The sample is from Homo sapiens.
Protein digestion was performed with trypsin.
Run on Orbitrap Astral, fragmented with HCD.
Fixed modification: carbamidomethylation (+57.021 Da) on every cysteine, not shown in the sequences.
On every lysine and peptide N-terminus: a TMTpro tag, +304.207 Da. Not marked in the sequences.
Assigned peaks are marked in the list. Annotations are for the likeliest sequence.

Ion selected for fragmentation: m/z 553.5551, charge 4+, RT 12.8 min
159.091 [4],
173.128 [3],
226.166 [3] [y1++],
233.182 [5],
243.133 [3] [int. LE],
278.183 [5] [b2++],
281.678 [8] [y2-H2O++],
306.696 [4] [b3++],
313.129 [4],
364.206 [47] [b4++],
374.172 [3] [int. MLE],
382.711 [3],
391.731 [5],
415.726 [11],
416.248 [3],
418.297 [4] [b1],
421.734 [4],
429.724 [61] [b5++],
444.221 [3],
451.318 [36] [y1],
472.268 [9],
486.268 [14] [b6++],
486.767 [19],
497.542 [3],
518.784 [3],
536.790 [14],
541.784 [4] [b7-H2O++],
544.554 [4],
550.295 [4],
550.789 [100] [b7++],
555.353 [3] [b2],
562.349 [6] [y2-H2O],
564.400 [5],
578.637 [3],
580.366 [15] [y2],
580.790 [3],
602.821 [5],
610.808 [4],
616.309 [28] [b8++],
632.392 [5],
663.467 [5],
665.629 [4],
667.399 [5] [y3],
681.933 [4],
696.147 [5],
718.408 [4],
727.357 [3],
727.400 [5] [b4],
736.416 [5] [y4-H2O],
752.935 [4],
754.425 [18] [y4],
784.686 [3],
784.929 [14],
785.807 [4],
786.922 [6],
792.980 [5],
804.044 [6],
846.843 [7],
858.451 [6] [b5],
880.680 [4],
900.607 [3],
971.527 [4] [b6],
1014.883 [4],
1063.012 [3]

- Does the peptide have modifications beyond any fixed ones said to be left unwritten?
  Modifications to report: none.

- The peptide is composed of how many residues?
  14 residues.

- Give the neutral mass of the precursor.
  2210.191 Da, calculated as (m/z − 1.00728) × 4.

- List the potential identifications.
    LHGDMLEMILSSEK (prob. 99%)

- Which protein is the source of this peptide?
  Serine/threonine-protein kinase D1 (PRKD1, Q15139), residues 662 to 675; the same sequence is also encoded elsewhere (other genes: 2).

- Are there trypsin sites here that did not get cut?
  No missed sites.

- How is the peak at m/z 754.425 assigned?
  The peak at m/z 754.425 is y4: the last 4 residues (SSEK), charge 1+.

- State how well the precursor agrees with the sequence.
  The theoretical value, m/z 553.5557, yields a relative error of -1.0 ppm.